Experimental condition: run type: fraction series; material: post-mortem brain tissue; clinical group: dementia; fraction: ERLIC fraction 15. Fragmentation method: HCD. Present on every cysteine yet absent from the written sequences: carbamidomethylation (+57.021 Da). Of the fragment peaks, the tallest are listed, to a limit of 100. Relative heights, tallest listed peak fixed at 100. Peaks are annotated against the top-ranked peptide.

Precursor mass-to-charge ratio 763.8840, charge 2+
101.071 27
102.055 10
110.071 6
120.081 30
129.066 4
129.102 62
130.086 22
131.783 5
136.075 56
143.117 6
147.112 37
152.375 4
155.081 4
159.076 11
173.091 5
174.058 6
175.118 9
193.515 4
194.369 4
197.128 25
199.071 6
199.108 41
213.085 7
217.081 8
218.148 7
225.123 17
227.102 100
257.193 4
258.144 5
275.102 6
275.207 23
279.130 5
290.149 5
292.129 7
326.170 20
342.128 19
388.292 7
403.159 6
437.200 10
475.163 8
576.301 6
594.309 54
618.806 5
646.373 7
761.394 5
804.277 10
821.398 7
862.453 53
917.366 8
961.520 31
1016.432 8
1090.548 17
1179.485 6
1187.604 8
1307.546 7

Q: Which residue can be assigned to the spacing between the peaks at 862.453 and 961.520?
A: The residue mass of valine (V) is 99.068, which matches the gap of 99.067.

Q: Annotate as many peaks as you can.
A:
m/z 147.112: y1
m/z 275.207: y2
m/z 388.292: y3
m/z 646.373: y5
m/z 761.394: y6
m/z 862.453: y7
m/z 961.520: y8
m/z 1090.548: y9
m/z 1187.604: y10
m/z 594.309: y10²⁺
m/z 225.123: b2
m/z 437.200: b4
m/z 129.102: y1-H2O
m/z 130.086: y1-NH3
m/z 197.128: a2
m/z 326.170: int. IDP
m/z 342.128: int. DPE
m/z 475.163: int. TDEE
m/z 101.071: imm(Q)
m/z 102.055: imm(E)

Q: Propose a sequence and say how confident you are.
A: (pyro)-QIDPEVTDEEIKK, confident

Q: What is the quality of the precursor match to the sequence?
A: The calculated m/z equals 763.8829; accordingly, the error equals +1.5 ppm.